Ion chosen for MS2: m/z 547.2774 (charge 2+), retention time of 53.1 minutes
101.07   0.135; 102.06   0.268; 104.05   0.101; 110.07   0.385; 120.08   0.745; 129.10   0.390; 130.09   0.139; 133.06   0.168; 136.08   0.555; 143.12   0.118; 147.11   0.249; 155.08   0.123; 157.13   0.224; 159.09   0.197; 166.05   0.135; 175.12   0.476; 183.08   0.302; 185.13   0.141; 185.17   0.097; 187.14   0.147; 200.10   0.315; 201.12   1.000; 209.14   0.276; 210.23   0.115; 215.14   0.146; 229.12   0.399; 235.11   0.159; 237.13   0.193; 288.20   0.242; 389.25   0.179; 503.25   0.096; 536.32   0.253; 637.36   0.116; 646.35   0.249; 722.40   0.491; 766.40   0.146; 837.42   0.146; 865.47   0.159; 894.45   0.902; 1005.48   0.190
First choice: AQGDWFTLR (99%)
Molecular formula: C50H72N14O14 | Monoisotopic mass: 1092.5352 Da | Error: +4.6 ppm | Intensity explained: 45% | Backbone bonds with an ion: 7 of 8 | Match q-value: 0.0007 | Protein: Serine/threonine-protein phosphatase 2A 65 kDa regulatory subunit A alpha isoform-like (LOC116298252, A0A6P8IC47) | Position in protein: 136-144
Peak assignments: Q immonium at 101.07 | F immonium at 120.08 | W immonium at 159.09 | y(1) at 175.12 | b(2)-NH3 at 183.08 | internal TL-CO at 187.14 | b(2) at 200.10 | internal TL at 215.14 | y(2) at 288.20 | y(3) at 389.25 | y(4) at 536.32 | y(5) at 722.40 | y(6) at 837.42 | y(7) at 894.45 | y(8)-NH3 at 1005.48

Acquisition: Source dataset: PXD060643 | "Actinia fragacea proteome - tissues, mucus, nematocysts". The sample was prepared from Actinia fragacea. Sample details: extract: SDT buffer protein extract, trypsin digest. Digestion enzyme: trypsin. For these measurements the instrument was Q Exactive HF and fragmentation was done by HCD.